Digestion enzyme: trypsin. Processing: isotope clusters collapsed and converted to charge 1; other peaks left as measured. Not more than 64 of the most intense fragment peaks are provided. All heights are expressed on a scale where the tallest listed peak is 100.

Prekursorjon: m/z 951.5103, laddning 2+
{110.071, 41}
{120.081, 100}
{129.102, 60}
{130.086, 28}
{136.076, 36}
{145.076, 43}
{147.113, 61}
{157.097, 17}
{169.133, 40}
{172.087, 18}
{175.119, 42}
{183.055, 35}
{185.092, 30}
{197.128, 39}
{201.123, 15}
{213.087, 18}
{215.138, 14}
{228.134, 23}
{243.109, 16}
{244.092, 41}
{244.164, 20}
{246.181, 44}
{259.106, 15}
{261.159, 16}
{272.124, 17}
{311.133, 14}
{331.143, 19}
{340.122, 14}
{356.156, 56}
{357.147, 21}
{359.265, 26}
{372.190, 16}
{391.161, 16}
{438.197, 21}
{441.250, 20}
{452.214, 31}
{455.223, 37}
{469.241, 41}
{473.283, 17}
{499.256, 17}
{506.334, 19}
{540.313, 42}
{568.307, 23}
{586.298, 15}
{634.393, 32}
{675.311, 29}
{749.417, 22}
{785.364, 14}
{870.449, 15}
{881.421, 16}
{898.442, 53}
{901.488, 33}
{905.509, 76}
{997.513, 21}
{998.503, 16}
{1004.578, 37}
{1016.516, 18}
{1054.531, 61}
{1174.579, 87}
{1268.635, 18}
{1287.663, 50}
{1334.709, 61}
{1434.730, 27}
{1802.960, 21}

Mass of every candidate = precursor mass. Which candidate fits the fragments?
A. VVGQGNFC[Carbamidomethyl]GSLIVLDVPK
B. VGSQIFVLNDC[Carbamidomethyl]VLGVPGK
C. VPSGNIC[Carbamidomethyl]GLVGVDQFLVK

C: VPSGNIC[Carbamidomethyl]GLVGVDQFLVK.

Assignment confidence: 99%
Peak annotations: immonium F at 120.08 | y8 at 905.51 | y12 at 1334.71 | y1 at 147.11 | b11 at 1054.53 | y1-H2O at 129.10 | int PSGN at 356.16 | b9 at 898.44 | y2 at 246.18 | a6 at 540.31 | int PSGNI at 469.24 | int DQ at 244.09 | a2 at 169.13 | b2 at 197.13 | b5 at 455.22 | y9 at 1004.58 | y5 at 634.39 | int PS at 185.09 | y1-NH3 at 130.09 | y3 at 359.27 | b6 at 568.31 | int NI at 228.13 | y6 at 749.42 | b10 at 997.51 | b5-NH3 at 438.20 | y17 at 1802.96 | y4 at 506.33 | int IC[Carbamidomethyl]G at 331.14 | b13 at 1268.64 | int VG at 157.10 | int GVD at 272.12 | int FL at 261.16 | b9-NH3 at 881.42 | int DQF at 391.16 | int SGNI at 372.19 | int SGN at 259.11 | a9 at 870.45 | b8 at 785.36